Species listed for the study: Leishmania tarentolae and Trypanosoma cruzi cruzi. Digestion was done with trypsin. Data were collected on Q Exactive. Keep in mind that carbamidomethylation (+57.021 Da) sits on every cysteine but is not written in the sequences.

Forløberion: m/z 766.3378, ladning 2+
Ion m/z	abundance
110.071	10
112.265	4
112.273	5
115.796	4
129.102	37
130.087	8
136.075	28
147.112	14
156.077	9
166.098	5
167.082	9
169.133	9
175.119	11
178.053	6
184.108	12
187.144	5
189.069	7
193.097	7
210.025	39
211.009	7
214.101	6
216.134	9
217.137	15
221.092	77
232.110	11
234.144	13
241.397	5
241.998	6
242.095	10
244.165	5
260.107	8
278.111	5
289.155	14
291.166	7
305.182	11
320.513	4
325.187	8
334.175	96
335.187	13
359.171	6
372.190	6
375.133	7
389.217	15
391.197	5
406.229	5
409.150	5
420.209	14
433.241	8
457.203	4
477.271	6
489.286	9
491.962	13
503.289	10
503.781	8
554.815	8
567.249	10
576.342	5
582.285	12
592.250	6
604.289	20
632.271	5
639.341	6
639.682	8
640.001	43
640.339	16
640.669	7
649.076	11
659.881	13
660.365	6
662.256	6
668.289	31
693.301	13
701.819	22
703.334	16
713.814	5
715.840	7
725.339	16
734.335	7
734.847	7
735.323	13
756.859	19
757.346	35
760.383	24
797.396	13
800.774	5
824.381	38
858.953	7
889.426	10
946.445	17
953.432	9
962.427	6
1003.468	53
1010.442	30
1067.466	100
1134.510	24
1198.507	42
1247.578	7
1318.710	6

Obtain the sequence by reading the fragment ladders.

Neutral precursor mass: 1530.661 Da, from m/z 766.3378 at charge 2+.

The y-ion series, read from the C-terminus, with a start of 19.018 (water plus a proton):
y1 147.112: +128.094 = K
y3 305.182: +158.070 = a gap that may be A + S, or G + T (this step gives no order)
y4 420.209: +115.027 = D
y5 567.249: +147.040 = M(+15.99)
y6 668.289: +101.040 = T
y 824.381: +156.092 = a gap that may be R, or G + V (this step gives no order)
y 953.432: +129.051 = E
y 1010.442: +57.010 = G
y 1067.466: +57.024 = G
y 1198.507: +131.041 = M
Between the last y ion and the whole peptide (MH+): 333.16 = a gap that may be F + W (this step gives no order)

For the b series, read from the N-terminus and start from a proton (1.007):
b2 221.092: +220.085 = a gap that may be G + Y (this step gives no order)
b3 334.175: +113.083 = L/I

Putting the steps together: (220.085 Da)LMGGE(156.092 Da)TM(ox)D(158.070 Da)K. This is not a full sequence. L is written for L/I.

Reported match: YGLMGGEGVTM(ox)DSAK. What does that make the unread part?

YG accounts for the 220.085 gap (calc. 220.085).
GV accounts for the 156.092 gap (calc. 156.090).
SA accounts for the 158.070 gap (calc. 158.069).
The peptide's calculated mass is 1530.669 Da.

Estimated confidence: probable
Annotation: y1-H2O = 129.102 | y1-NH3 = 130.087 | imm. Y = 136.075 | y1 = 147.112 | a2 = 193.097 | b2 = 221.092 | y3 = 305.182 | b3 = 334.175 | int(MGGE) = 375.133 | y4 = 420.209 | y5 = 567.249 | y6-CH4SO = 604.289 | y6 = 668.289 | y8-CH4SO = 760.383 | y8 = 824.381 | y9-CH4SO = 889.426 | y10-CH4SO = 946.445 | y9 = 953.432 | y11-CH4SO = 1003.468 | y10 = 1010.442 | y11 = 1067.466 | y12-CH4SO = 1134.510 | y12 = 1198.507